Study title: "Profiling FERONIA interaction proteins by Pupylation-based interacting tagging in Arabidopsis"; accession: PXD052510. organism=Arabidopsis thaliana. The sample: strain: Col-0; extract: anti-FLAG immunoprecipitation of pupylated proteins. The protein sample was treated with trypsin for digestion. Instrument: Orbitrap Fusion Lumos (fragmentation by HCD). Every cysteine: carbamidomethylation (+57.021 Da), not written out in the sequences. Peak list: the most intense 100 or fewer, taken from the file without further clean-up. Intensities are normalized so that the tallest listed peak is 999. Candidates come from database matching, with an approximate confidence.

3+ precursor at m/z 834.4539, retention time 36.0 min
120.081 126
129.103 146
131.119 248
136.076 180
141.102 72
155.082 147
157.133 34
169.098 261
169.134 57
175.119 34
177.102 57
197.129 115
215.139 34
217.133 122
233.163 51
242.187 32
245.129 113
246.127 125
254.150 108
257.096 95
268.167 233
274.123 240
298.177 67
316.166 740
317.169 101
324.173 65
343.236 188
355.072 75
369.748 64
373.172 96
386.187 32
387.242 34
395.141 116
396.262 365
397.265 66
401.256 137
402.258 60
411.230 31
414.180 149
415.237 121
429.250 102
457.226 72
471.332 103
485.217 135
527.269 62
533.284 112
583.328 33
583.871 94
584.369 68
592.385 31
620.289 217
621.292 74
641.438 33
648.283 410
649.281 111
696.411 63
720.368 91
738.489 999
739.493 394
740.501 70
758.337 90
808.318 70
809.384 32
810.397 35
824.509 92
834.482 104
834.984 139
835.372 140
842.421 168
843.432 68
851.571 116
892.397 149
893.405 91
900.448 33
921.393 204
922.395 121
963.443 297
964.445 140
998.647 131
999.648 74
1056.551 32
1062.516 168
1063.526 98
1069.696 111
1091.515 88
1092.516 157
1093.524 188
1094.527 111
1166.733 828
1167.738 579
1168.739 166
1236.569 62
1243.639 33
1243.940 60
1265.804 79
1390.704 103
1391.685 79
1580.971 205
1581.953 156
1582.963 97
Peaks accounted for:
y3 +PVK: 343.236
y4 +K: 471.332
y6 +GL: 641.438
y7 +P: 738.489
y7++: 369.748
y8 +I: 851.571
y9 +F: 998.647
y10 +A: 1069.696
y11 +P: 1166.733
y11++: 583.871
y12 +V: 1265.804
y15 +PFA: 1580.971
b2 +LC: 274.123
b5 +PGV: 527.269
b7 +CA: 758.337
b8 +Y: 921.393
b11 +PFA: 1236.569
y1-H2O: 129.103
a2: 246.127
a8: 893.405
int(PGV): 254.150
int(AVP): 268.167
int(PFA): 316.166
int(CAY): 395.141
int(PGLK): 396.262
int(CPGV): 414.180
int(PFAV): 415.237
int(PAFI): 429.250
int(PGVCA): 485.217
int(PFAVPA): 583.328
int(PGLKPV): 592.385
int(PGVCAY): 648.283
immonium F: 120.081
immonium Y: 136.076
int(PFA) isotope: 317.169
int(PGLK) isotope: 397.265
y11++ isotope: 584.369
int(PGVCAY) isotope: 649.281
y7 isotope: 739.493
y7 2nd isotope: 740.501
b8 isotope: 922.395
y9 isotope: 999.648
y11 isotope: 1167.738
y11 2nd isotope: 1168.739
First choice: LCPGVCAYPFAVPAFIPGLKPVK
Posterior probability: 0.99
Next best: none
PTMs: only the fixed ones
Elemental formula: C120H185N27O27S2
Calculated monoisotopic mass: 2500.3375 Da
Error: +1.0 ppm
Intensity explained: 61%
Bond coverage: 13 of 22
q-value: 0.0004
Species: Arabidopsis thaliana
Measured neutral mass: 2500.340 Da